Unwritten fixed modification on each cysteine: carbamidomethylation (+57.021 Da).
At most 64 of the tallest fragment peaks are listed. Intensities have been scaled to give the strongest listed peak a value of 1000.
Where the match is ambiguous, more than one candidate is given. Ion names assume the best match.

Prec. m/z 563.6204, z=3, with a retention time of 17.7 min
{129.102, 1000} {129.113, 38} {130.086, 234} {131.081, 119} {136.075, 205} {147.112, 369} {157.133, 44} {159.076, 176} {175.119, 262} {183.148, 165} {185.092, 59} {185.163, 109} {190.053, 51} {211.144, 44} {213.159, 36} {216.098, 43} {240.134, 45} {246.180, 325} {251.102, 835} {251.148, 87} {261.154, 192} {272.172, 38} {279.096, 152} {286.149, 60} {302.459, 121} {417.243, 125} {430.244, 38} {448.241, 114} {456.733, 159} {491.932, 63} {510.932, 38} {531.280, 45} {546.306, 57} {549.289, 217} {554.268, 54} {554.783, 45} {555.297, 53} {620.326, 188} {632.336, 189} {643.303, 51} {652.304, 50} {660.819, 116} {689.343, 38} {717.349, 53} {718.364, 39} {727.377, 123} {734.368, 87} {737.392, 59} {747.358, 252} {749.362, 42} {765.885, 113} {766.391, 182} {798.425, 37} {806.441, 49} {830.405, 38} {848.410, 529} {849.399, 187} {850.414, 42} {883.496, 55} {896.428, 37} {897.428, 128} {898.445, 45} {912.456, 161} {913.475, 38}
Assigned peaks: y1 +K 147.112, y2 +V 246.180, y4 +SD 448.241, y5 +T 549.289, y6 +A 620.326, y7 +N 734.368, y8 +N 848.410, y12(2+) 660.819, y14(2+) +PI 765.885, y14(3+) 510.932, b2 +AS 159.076, y1-H2O 129.102, y1-NH3 130.086, y5-H2O 531.280, y7-NH3 717.349, y8-H2O 830.405, y12-NH3(2+) 652.304, b7-NH3 737.392, a2 131.081, y14(2+) isotope 766.391
Best match: ASPIKQESNNATSDVK (0.99)
Modifications: none
Molecular formula: C69H117N21O28
Intensity explained: 46%
Bond coverage: 9 of 15
Residues the ladder does not order: A1-S2, P3-I4, K5-S8, S13-D14

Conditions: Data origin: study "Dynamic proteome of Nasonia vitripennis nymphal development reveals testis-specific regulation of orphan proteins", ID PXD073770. Taxon: Nasonia vitripennis. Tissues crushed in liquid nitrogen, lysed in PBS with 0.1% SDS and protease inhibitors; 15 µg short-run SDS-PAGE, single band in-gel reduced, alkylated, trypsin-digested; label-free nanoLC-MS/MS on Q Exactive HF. Protease for the digest: trypsin. The data come from Q Exactive HF.